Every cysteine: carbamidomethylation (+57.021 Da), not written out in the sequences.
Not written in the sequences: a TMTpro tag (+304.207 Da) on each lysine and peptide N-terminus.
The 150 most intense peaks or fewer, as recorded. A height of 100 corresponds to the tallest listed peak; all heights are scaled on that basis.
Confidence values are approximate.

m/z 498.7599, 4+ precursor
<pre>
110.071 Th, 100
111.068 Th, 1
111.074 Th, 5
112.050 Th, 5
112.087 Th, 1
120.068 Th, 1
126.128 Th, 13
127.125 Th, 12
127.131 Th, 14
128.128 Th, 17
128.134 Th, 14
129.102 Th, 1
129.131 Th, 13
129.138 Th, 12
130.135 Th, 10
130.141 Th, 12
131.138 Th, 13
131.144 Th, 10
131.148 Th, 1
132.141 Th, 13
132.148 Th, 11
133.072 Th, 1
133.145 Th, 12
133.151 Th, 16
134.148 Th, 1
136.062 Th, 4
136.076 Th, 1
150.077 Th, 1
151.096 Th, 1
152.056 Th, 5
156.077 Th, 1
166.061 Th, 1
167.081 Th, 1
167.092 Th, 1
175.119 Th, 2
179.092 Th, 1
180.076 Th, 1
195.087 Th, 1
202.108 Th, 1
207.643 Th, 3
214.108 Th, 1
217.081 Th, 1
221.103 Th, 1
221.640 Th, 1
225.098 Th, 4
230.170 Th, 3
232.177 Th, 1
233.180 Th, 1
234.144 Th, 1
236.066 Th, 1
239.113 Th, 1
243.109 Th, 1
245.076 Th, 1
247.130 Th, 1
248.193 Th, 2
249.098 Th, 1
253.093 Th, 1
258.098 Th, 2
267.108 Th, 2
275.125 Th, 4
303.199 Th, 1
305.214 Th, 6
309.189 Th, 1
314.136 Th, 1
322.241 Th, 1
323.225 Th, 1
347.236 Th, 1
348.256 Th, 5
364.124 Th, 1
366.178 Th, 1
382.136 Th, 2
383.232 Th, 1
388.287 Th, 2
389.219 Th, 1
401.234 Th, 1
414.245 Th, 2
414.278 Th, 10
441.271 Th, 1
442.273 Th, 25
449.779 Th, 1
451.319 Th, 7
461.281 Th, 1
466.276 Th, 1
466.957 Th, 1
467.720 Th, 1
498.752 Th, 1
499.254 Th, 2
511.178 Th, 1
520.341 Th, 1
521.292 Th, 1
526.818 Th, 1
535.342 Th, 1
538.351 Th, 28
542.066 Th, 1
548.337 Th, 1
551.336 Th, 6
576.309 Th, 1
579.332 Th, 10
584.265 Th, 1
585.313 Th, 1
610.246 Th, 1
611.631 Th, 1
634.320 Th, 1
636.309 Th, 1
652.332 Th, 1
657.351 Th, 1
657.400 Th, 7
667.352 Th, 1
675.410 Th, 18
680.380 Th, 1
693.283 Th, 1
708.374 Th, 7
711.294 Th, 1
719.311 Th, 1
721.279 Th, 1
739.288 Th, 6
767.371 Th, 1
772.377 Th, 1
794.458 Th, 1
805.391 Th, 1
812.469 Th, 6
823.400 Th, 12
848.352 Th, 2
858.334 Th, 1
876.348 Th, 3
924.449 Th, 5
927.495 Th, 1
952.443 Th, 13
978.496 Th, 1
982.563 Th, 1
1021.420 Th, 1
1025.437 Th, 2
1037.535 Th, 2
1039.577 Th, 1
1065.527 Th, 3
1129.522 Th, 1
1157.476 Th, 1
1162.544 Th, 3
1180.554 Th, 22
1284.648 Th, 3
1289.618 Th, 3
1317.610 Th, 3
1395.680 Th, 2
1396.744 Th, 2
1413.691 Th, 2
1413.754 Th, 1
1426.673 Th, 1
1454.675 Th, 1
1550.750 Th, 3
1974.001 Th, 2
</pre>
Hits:
  HHEDEIDHHSK | almost certain, 99%
Modifications: only the fixed ones | Intensity explained: 84% | Backbone bonds with an ion: 10 of 10
Explained peaks:
| m/z | ion |
|---|---|
| 110.07 | immonium H |
| 111.07 | immonium H 13C |
| 126.13 | reporter |
| 127.13 | reporter |
| 127.13 | reporter |
| 128.13 | reporter |
| 128.13 | reporter |
| 129.13 | reporter |
| 129.14 | reporter |
| 130.14 | reporter |
| 130.14 | reporter |
| 131.14 | reporter |
| 131.14 | reporter |
| 131.15 | reporter |
| 132.14 | reporter |
| 132.15 | reporter |
| 133.15 | reporter |
| 133.15 | reporter |
| 134.15 | reporter |
| 217.08 | internal-ED-CO |
| 221.64 | b1++ |
| 225.10 | internal-HS |
| 239.11 | internal-HE-CO |
| 245.08 | internal-ED |
| 247.13 | internal-HH-CO |
| 249.10 | internal-HE-H2O |
| 253.09 | internal-DH |
| 267.11 | internal-HE |
| 275.13 | internal-HH |
| 305.21 | intact tag |
| 364.12 | internal-HED-H2O |
| 366.18 | internal-IDH |
| 382.14 | internal-HED |
| 414.28 | a1 |
| 442.27 | b1 |
| 451.32 | y1 |
| 467.72 | b5-H2O++ |
| 511.18 | internal-HEDE |
| 520.34 | y2-H2O |
| 538.35 | y2 |
| 551.34 | a2 |
| 576.31 | y7-H2O++ |
| 579.33 | b2 |
| 585.31 | y7++ |
| 634.32 | y8-NH3++ |
| 657.40 | y3-H2O |
| 675.41 | y3 |
| 680.38 | a3 |
| 708.37 | b3 |
| 767.37 | y10-NH3++ |
| 794.46 | y4-H2O |
| 805.39 | b4-H2O |
| 812.47 | y4 |
| 823.40 | b4 |
| 924.45 | a5 |
| 927.50 | y5 |
| 952.44 | b5 |
| 1037.54 | a6 |
| 1065.53 | b6 |
| 1162.54 | b7-H2O |
| 1180.55 | b7 |
| 1284.65 | y8 |
| 1289.62 | a8 |
| 1317.61 | b8 |
| 1395.68 | y9-H2O |
| 1413.69 | y9 |
| 1426.67 | a9 |
| 1454.68 | b9 |
| 1550.75 | y10 |

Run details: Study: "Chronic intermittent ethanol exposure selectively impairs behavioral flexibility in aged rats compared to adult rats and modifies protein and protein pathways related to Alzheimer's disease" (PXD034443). The sample is from Rattus norvegicus. The sample: material: hippocampus; time: aged (70 weeks old at start); extract: phosphopeptide enrichment; tmt mix: ethanol gavage and water gavage rats; fraction: 4. Cleavage enzyme: trypsin. These spectra were measured on Q Exactive HF.